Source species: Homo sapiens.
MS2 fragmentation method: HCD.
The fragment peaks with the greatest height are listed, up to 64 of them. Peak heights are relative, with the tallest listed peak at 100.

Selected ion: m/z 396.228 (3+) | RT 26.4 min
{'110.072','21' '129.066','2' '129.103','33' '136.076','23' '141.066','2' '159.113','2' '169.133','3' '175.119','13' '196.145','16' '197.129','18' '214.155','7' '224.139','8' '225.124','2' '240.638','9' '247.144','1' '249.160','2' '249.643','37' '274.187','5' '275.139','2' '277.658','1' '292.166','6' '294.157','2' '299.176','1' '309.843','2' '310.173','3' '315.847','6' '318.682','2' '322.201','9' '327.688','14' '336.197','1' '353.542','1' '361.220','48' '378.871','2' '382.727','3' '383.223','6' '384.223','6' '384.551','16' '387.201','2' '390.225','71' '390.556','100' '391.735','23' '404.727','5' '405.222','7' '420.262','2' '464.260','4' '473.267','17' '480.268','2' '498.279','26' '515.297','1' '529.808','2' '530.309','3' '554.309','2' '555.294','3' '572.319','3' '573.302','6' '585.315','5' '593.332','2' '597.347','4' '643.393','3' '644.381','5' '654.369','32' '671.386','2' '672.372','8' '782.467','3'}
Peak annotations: y5 (654.369) | y5^2 (327.688) | y6 (782.467) | y6^2 (391.735) | y7^2 (473.267) | y7^3 (315.847) | y8^2 (529.808) | y8^3 (353.542) | y1-H2O (129.103) | y6-NH3^2 (383.223) | b2-H2O (224.139) | b2-NH3 (225.124) | b3-H2O (387.201) | b4-H2O (515.297) | b6-NH3^2 (405.222) | a2 (214.155) | p-H2O^3 (390.225) | p-NH3^3 (390.556) | YK internal (292.166) | immonium H (110.072) | immonium Y (136.076) | y8^2+i (530.309)
Best candidate: QLYKRHN(deam)VK (fairly high)
Backbone bonds with an ion: 4 of 8; Residues the ladder does not order: R5-K9